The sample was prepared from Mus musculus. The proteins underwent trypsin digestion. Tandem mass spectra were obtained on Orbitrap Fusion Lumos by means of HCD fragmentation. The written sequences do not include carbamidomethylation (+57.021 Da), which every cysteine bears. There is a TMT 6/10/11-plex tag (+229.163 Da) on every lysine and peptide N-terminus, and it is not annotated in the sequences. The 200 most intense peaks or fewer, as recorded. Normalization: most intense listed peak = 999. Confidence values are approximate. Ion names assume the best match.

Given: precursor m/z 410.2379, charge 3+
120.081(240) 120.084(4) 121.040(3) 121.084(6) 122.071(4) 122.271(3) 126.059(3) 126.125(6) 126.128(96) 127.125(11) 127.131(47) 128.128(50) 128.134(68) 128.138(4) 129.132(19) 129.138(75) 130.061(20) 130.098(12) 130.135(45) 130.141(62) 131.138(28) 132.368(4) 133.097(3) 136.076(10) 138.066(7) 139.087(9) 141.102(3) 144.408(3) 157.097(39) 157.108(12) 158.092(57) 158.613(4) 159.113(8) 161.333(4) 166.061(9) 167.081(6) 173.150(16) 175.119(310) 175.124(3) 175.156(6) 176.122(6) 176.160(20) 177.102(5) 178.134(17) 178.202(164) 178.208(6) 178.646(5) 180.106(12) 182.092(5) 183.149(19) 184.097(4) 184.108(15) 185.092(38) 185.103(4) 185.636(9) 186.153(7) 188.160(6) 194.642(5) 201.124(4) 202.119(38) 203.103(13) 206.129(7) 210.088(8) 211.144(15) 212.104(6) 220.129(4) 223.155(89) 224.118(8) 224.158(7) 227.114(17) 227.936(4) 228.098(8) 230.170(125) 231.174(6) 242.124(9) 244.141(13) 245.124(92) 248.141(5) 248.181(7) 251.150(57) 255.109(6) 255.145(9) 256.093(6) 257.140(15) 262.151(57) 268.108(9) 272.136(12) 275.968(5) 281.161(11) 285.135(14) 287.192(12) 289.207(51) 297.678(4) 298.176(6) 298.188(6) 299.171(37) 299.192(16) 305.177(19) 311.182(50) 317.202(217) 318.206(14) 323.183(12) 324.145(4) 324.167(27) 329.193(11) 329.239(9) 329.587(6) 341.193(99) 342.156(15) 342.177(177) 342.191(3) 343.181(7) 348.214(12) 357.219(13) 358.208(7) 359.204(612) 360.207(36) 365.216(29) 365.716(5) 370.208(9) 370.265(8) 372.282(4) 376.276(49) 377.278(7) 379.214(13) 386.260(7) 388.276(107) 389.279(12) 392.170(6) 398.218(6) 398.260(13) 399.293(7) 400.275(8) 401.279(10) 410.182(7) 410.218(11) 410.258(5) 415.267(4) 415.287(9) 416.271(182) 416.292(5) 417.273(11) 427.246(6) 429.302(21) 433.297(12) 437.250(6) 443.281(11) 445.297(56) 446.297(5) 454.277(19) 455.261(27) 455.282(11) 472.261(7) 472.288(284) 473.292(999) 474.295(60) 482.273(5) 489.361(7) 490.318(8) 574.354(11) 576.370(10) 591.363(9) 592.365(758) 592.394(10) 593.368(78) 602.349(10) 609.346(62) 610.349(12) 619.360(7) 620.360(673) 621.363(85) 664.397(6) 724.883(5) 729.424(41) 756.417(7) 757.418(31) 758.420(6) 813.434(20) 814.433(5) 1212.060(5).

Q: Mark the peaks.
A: 175.12 y1 +R, 262.15 y2 +S, 359.20 y3 +P, 180.11 y3^2, 472.29 y4 +L, 609.35 y5 +H, 305.18 y5^2, 756.42 y6 +F, 813.43 y7 +G, 317.20 b1 +S, 416.27 b2 +V, 473.29 b3 +G, 620.36 b4 +F, 757.42 b5 +H, 379.21 b5^2, 157.11 y1-H2O, 158.09 y1-NH3, 244.14 y2-H2O, 245.12 y2-NH3, 341.19 y3-H2O, 342.18 y3-NH3, 454.28 y4-H2O, 455.26 y4-NH3, 398.22 y7-H2O^2, 398.26 b2-H2O, 602.35 b4-H2O, 370.21 b5-H2O^2, 289.21 a1, 388.28 a2, 445.30 a3, 592.37 a4, 729.42 a5, 157.10 int. VG, 167.08 int. PS-H2O, 183.15 int. LP-CO, 185.09 int. PS, 211.14 int. LP, 223.16 int. HL-CO, 251.15 int. HL, 257.14 int. FH-CO, 285.14 int. FH, 298.18 int. LPS, 342.16 int. GFH, 120.08 F immonium, 230.17 tag ion, 126.13 reporter, 126.13 reporter, 127.13 reporter, 127.13 reporter, 128.13 reporter, 128.13 reporter, 128.14 reporter, 129.13 reporter, 129.14 reporter, 130.14 reporter, 130.14 reporter, 131.14 reporter, 121.08 F immonium 13C, 176.12 y1 13C, 224.16 int. HL-CO 13C, 231.17 tag ion 13C, 318.21 b1 13C, 343.18 y3-NH3 13C, 360.21 y3 13C, 389.28 a2 13C, 417.27 b2 13C, 446.30 a3 13C, 455.28 y4-H2O 13C, 474.30 b3 13C, 593.37 a4 13C, 610.35 y5 13C, 621.36 b4 13C, 758.42 b5 13C, 814.43 y7 13C

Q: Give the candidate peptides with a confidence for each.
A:
* SVGFHLPSR | 99%

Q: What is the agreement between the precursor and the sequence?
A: Taking 410.2382 as the calculated m/z, the error equals -0.7 ppm.

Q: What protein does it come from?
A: Apolipoprotein B-100 (Apob, E9Q414), residues 1325 to 1333.

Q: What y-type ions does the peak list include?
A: y1, y2, y3, y4, y5, y6 and y7.